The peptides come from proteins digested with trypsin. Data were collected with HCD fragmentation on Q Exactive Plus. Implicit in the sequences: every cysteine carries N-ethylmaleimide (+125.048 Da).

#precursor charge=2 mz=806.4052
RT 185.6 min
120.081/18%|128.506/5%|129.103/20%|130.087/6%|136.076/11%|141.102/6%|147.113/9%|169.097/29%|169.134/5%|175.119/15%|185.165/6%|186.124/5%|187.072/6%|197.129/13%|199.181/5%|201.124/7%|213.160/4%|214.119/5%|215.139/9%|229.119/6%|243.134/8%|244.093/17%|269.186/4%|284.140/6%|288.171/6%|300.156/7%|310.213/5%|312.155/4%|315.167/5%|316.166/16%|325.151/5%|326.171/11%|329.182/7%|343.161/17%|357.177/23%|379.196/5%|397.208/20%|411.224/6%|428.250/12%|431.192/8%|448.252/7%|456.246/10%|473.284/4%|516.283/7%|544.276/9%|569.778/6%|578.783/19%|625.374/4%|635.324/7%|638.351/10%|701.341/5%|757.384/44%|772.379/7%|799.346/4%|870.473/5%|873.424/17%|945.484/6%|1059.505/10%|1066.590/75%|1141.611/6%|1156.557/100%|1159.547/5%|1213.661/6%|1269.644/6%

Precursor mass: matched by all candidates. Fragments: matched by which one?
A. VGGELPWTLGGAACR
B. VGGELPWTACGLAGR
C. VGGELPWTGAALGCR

The answer is B.

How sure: fairly confident, 90%
Peaks accounted for: {"1156.557": "y10", "357.177": "internal GGEL", "129.103": "a2", "397.208": "internal GELP", "578.783": "y10++", "343.161": "b4", "244.093": "internal GGE", "873.424": "y8", "175.119": "y1", "428.250": "a5", "1059.505": "y9", "456.246": "b5", "772.379": "y7", "635.324": "y11++", "300.156": "internal GEL", "569.778": "y10-H2O++", "1269.644": "y11", "214.119": "b3", "186.124": "a3", "701.341": "y6", "315.167": "a4", "325.151": "b4-H2O", "473.284": "y5"}